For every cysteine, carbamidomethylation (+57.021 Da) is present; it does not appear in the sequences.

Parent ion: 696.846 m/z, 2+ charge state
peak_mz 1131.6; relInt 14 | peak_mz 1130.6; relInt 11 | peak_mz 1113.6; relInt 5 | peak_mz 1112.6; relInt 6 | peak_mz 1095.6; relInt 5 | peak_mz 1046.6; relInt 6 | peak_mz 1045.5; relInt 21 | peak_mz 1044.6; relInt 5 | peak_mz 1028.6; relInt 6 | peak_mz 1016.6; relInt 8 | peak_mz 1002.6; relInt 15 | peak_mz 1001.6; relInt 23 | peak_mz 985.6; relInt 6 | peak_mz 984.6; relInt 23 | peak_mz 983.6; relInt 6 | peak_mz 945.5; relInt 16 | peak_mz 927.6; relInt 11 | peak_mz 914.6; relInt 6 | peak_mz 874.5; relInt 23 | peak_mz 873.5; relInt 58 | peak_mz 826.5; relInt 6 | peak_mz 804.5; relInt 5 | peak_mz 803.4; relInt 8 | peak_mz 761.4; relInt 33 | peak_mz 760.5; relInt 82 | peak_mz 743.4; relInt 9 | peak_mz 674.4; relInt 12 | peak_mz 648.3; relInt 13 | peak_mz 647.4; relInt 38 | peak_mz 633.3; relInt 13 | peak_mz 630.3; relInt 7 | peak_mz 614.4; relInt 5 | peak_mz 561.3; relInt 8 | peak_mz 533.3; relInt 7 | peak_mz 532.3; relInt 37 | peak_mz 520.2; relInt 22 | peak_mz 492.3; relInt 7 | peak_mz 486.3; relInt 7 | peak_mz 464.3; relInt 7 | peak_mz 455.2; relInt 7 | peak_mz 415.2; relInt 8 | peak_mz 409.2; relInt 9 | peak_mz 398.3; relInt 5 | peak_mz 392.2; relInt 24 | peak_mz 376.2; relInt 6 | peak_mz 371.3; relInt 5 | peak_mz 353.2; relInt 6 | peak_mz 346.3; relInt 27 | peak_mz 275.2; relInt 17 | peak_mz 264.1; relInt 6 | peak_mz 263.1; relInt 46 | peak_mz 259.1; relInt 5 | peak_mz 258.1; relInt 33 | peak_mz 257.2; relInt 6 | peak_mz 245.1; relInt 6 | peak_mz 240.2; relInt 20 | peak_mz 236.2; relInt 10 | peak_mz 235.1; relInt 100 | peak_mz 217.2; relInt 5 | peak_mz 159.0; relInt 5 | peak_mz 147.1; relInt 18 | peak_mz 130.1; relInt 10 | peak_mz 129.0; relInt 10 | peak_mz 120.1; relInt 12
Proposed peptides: {"DFEQILDWAQK": "99%"}
Modified residues: none
Intensity explained: 73%
Source protein: pyruvate, phosphate dikinase (Nmar_0951, A9A2D6)
Protein positions: 523-533
Taxon: Nitrosopumilus maritimus
Observed mass: 1391.677 Da
Order not fixed by the main ion series: D1-F2
Fragment matches: 147.1 y1, 275.2 y2, 346.3 y3, 532.3 y4, 647.4 y5, 760.5 y6, 873.5 y7, 1001.6 y8, 1130.6 y9, 263.1 b2, 392.2 b3, 520.2 b4, 633.3 b5, 129.0 y1-H2O, 257.2 y2-H2O, 258.1 y2-NH3, 630.3 y5-NH3, 743.4 y6-NH3, 983.6 y8-H2O, 984.6 y8-NH3, 1112.6 y9-H2O, 245.1 b2-H2O, 235.1 a2, 120.1 immonium F, 159.0 immonium W, 533.3 y4 isotope, 648.3 y5 isotope, 761.4 y6 isotope, 874.5 y7 isotope, 985.6 y8-NH3 isotope, 1002.6 y8 isotope

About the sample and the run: The sample derives from Nitrosopumilus maritimus SCM1. Recorded for this sample: strain: SCM1; material: whole cells; medium: trace metal clean medium with 1 mM ammonia. Cleavage enzyme: trypsin. Instrument of acquisition: Orbitrap Fusion. Fragment tolerance: 0.5 m/z.